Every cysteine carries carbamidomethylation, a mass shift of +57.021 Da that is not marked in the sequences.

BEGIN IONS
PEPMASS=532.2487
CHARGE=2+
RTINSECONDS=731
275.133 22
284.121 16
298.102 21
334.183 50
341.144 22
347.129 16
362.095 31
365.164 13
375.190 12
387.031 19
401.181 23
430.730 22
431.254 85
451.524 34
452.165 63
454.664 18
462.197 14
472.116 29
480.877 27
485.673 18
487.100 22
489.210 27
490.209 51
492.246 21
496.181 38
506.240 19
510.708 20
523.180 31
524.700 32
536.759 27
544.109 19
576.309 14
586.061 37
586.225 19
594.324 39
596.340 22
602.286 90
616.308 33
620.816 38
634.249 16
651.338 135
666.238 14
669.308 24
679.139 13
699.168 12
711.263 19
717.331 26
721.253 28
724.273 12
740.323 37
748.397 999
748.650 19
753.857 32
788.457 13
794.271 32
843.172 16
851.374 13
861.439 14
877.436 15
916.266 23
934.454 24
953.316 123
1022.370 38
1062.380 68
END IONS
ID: EGEPGYGNIK (0.99)
Elemental formula: C46H70N12O17
Precursor mass error: -14.4 ppm
Explained intensity: 52%
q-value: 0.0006
Neutral mass: 1062.483 Da
Labelled peaks:
ion	m/z
int(GEP)	284.121
b_3-H2O	298.102
int(GEPG)	341.144
y_4	431.254
b_5-H2O	452.165
y_5	594.324
int(PGYGNI)	602.286
y_6	651.338
y_7	748.397
y_8	877.436
y_9	934.454

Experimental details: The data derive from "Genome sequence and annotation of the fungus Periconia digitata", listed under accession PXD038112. Species: Periconia digitata. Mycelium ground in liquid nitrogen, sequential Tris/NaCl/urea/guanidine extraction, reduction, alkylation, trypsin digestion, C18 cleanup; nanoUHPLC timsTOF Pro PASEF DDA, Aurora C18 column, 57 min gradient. Sample conditions: strain: Y3 (CNCM I-4278); material: mycelium. Cleaved with trypsin. Analysis was carried out on timsTOF Pro.